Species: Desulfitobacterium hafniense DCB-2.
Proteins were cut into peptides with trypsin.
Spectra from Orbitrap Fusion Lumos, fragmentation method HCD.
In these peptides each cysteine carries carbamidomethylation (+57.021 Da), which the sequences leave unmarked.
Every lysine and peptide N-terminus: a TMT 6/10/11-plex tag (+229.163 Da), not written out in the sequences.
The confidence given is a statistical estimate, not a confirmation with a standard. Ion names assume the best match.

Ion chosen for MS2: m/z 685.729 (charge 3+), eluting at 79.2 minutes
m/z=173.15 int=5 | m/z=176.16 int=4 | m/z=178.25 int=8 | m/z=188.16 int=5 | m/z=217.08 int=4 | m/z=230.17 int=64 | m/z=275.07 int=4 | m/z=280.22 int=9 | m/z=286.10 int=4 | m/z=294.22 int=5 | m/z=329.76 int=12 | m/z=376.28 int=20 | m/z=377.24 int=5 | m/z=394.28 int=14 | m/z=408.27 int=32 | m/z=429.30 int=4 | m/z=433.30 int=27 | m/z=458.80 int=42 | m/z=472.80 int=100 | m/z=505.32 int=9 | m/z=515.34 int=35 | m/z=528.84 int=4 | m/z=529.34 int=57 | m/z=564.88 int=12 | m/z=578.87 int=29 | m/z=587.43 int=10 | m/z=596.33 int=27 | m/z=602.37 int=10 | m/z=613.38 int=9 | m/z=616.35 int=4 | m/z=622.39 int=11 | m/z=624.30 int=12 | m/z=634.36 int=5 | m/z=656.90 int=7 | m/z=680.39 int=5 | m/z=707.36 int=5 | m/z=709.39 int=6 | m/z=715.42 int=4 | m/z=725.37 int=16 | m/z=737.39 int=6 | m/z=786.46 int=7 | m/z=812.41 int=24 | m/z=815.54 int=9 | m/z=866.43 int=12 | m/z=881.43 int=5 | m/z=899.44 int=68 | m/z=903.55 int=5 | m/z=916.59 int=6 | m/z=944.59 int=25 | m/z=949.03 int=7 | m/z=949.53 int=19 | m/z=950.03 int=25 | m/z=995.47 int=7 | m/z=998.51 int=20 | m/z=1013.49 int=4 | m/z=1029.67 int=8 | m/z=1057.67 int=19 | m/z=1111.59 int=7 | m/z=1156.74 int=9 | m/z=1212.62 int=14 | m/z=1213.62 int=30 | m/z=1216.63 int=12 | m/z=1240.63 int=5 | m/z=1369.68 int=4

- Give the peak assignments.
  376.28 → y1
433.30 → y2
596.33 → y3
725.37 → y4
812.41 → y5
899.44 → y6
998.51 → y7
1111.59 → y8
1240.63 → y9
1369.68 → y10
587.43 → b1
294.22 → b1++
815.54 → b3
408.27 → b3++
944.59 → b4
472.80 → b4++
1057.67 → b5
529.34 → b5++
1156.74 → b6
578.87 → b6++
622.39 → b7++
707.36 → y4-H2O
881.43 → y6-H2O
613.38 → b7-H2O++
656.90 → b8-H2O++
916.59 → a4
1029.67 → a5
217.08 → int(SE)
230.17 → tag ion

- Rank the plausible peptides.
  {"KVEELVSSEM(diox)GK": 0.90}

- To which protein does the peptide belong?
  Nucleoid-associated protein Dhaf_0051 (Dhaf_0051, B8FY15), residues 88 to 99.

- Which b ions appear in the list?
  b1, b3, b4, b5, b6 and b7.

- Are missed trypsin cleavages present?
  1 in total, after K1.

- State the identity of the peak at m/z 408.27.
  The peak at m/z 408.27 is b3++: the first 3 residues (KVE), charge 2+.